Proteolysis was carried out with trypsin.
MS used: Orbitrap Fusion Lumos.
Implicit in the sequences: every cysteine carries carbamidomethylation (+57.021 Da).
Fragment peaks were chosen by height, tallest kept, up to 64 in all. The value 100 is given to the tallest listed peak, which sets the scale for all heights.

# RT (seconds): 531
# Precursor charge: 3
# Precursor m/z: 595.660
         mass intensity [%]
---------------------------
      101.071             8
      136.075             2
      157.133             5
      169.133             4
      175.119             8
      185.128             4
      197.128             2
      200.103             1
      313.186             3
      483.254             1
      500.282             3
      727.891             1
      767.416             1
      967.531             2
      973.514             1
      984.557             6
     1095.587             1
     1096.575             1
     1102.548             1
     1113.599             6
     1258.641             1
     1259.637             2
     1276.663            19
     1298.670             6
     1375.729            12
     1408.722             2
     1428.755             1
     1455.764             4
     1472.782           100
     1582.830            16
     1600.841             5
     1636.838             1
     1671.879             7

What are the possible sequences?
LAQPVYETVQRPLDR
ID confidence: 99%

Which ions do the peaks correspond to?
101.071 [Q immonium], 136.075 [Y immonium], 157.133 [a(2)], 169.133 [internal PV-CO], 175.119 [y(1)], 185.128 [b(2)], 197.128 [internal PV], 200.103 [internal AQ], 313.186 [b(3)], 483.254 [y(4)-NH3], 500.282 [y(4)], 727.891 [y(12)-H2O(2+)], 767.416 [y(6)-NH3], 967.531 [y(8)-NH3], 984.557 [y(8)], 1095.587 [y(9)-H2O], 1096.575 [y(9)-NH3], 1113.599 [y(9)], 1258.641 [y(10)-H2O], 1259.637 [y(10)-NH3], 1276.663 [y(10)], 1375.729 [y(11)], 1455.764 [y(12)-NH3], 1472.782 [y(12)], 1582.830 [y(13)-H2O], 1600.841 [y(13)], 1671.879 [y(14)]